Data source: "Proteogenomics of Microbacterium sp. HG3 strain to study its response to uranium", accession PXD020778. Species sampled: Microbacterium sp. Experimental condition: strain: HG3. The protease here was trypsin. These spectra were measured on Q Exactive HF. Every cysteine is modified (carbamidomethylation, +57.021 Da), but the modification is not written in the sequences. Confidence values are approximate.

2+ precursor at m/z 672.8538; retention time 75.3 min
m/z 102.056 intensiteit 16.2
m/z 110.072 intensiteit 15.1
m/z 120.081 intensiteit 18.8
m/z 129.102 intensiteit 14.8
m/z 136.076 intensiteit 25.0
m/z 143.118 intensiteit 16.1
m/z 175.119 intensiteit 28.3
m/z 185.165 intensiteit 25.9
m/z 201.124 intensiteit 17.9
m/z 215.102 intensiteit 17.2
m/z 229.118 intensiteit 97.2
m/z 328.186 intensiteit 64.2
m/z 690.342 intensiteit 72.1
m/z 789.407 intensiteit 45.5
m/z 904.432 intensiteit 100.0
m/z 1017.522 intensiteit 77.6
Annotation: 175.119 -> y1 | 690.342 -> y6 | 789.407 -> y7 | 904.432 -> y8 | 1017.522 -> y9 | 229.118 -> b2 | 328.186 -> b3 | 201.124 -> a2 | 215.102 -> int(DV) | 102.056 -> immonium E
Putative peptide: IDVLDVSEGELR, 0.99
Chemical formula: C57H97N15O22
Calculated mass: 1343.6933 Da
Precursor error: -0.2 ppm
Cleavages seen: 6 of 11
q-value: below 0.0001
Neutral mass: 1343.693 Da
Order not shown by the fragments: I1-D2, S7-L11